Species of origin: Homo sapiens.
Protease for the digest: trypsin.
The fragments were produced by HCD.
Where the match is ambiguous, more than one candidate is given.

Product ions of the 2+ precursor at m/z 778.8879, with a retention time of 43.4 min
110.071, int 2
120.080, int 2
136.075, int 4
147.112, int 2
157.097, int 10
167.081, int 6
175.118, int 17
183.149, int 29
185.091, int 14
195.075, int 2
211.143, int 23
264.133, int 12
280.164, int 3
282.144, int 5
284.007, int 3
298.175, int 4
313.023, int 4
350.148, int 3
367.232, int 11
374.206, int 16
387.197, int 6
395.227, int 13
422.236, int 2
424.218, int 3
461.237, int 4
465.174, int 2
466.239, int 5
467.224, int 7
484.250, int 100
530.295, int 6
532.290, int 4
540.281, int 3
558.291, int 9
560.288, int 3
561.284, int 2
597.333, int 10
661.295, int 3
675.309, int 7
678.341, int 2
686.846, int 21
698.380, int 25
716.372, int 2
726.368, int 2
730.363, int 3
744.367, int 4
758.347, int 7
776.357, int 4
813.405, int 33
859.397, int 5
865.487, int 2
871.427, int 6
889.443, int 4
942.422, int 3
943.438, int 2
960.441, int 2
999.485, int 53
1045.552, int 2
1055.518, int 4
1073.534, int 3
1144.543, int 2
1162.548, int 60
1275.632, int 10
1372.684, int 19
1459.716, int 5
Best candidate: PSPIYWDTIPPDR
How sure: 0.99
Calculated mass: 1555.7671 Da
Precursor error: -3.8 ppm
Share of listed intensity explained: 91%
Bond coverage: 11 of 12
From protein: ATP-dependent RNA helicase homolog DQX1 (DQX1, Q8TE96)
Organism: Homo sapiens
Observed mass: 1555.761 Da
Order not shown by the fragments: P11-D12
Labelled peaks: 175.118 is y(1), 387.197 is y(3), 484.250 is y(4), 597.333 is y(5), 698.380 is y(6), 813.405 is y(7), 999.485 is y(8), 1162.548 is y(9), 1275.632 is y(10), 1372.684 is y(11), 686.846 is y(11)++, 1459.716 is y(12), 730.363 is y(12)++, 185.091 is b(2), 282.144 is b(3), 395.227 is b(4), 558.291 is b(5), 744.367 is b(6), 859.397 is b(7), 960.441 is b(8), 1073.534 is b(9), 466.239 is y(4)-H2O, 467.224 is y(4)-NH3, 1144.543 is y(9)-H2O, 167.081 is b(2)-H2O, 264.133 is b(3)-H2O, 540.281 is b(5)-H2O, 1055.518 is b(9)-H2O, 157.097 is a(2), 367.232 is a(4), 530.295 is a(5), 716.372 is a(6), 183.149 is internal PI-CO, 211.143 is internal PI, 280.164 is internal SPI-H2O, 298.175 is internal SPI, 350.148 is internal YW, 374.206 is internal PIY, 461.237 is internal SPIY, 465.174 is internal YWD, 560.288 is internal PIYW, 675.309 is internal PIYWD, 776.357 is internal PIYWDT, 136.075 is immonium Y